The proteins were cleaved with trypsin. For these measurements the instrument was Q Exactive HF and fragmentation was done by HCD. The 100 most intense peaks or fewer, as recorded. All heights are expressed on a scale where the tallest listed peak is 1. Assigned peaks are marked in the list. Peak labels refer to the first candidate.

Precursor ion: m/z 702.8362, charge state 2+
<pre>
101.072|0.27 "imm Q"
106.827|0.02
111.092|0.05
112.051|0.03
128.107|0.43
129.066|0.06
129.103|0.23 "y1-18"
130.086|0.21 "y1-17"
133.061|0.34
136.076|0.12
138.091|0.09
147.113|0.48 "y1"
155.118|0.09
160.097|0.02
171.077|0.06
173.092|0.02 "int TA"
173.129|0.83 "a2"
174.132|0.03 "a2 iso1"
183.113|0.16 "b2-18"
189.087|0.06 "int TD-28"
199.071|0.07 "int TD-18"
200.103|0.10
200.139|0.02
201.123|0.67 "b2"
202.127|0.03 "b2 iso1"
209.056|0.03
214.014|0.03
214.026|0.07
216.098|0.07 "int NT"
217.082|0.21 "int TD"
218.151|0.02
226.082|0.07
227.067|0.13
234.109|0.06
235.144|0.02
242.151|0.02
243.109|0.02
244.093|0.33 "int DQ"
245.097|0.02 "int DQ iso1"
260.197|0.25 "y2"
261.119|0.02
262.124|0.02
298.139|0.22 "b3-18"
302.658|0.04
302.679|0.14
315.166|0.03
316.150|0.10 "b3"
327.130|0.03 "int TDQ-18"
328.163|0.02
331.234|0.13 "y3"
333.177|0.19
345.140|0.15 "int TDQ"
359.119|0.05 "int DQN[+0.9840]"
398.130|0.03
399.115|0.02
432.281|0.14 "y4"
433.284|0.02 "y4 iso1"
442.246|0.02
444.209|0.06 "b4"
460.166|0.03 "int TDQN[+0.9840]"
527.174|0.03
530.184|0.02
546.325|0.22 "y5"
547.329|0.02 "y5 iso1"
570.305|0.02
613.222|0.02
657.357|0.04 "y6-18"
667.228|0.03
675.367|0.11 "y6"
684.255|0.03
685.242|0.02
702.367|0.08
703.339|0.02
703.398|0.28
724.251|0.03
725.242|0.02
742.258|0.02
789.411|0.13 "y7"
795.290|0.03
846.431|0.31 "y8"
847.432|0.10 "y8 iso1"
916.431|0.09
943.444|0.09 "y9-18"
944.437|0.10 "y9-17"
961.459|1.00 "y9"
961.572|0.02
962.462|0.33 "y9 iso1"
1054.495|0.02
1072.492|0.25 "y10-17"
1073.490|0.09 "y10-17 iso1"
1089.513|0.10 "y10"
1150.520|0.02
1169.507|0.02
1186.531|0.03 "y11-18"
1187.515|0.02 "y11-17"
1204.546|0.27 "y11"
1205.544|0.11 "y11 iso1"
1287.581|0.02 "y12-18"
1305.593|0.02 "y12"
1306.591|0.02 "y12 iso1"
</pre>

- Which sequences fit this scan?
  VTDQN[+0.9840]GNENTALK
Assignment confidence: secure, 99%

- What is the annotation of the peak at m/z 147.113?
  The ion observed at m/z 147.113 is y1. It represents the last residue (K), charge 1+.

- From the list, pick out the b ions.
  b2, b3 and b4.

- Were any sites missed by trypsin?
  It has none.